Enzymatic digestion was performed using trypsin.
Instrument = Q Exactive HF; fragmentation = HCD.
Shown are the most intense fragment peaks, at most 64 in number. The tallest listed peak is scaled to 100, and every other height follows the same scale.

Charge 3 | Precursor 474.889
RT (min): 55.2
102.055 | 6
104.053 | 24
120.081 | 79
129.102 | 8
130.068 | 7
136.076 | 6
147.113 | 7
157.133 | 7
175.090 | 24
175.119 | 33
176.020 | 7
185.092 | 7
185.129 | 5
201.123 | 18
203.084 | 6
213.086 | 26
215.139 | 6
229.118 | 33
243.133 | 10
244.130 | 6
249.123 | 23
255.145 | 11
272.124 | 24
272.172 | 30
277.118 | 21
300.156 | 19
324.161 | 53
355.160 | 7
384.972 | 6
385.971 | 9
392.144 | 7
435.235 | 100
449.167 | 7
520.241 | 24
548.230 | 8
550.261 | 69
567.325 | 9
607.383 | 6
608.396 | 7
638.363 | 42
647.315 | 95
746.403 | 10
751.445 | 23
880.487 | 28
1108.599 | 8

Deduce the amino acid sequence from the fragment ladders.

The precursor has m/z 474.889 and charge 3+, which gives a neutral mass of 1421.645 Da.

y ladder from the C-terminus, baseline water + proton = 19.018:
y1 175.119: +156.101 = R
y2 272.172: +97.053 = P
y3 435.235: +163.063 = Y
y4 550.261: +115.026 = D
y5 647.315: +97.054 = P
What remains between the final y ion and the whole peptide (MH+)? 775.34 = a gap, left open

b series, reading in from the N-terminus, initial value a proton (1.007):
b2 277.118: +276.111 = a gap (could be E + F, in either order)
b3 392.144: +115.026 = D
b4 449.167: +57.023 = G
b5 548.230: +99.063 = V

The complement of y 647.315 lies 228.11 from b 548.230: a gap (could be D + L/I, or E + V, in either order)

Partial sequence: [276.111]DGV[228.11]PDYPR.

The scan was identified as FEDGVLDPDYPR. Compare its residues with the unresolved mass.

FE accounts for the 276.111 gap (calc. 276.111).
LD accounts for the 228.11 gap (calc. 228.111).
The whole peptide comes to 1421.646 Da, against 1421.645 measured.

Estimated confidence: firm
Labelled peaks: y3+ at 435.235; y5+ at 647.315; imm. F at 120.081; y4+ at 550.261; y5++ at 324.161; internal LD at 229.118; y1+ at 175.119; y2+ at 272.172; internal DP at 213.086; a5+ at 520.241; internal DGV at 272.124; a2+ at 249.123; b2+ at 277.118; internal LD-CO at 201.123; y2-NH3+ at 255.145; b5+ at 548.230; b3+ at 392.144; internal DP-CO at 185.092; b4+ at 449.167; imm. Y at 136.076; imm. E at 102.055
Another precursor seems to contribute: MALDIEIATYRK, charge 3, m/z 475.26; its peaks: y1+ at 147.113; b2+ at 203.084; y4+ at 567.325; y5+ at 638.363; y6+ at 751.445; y7+ at 880.487; y9+ at 1108.599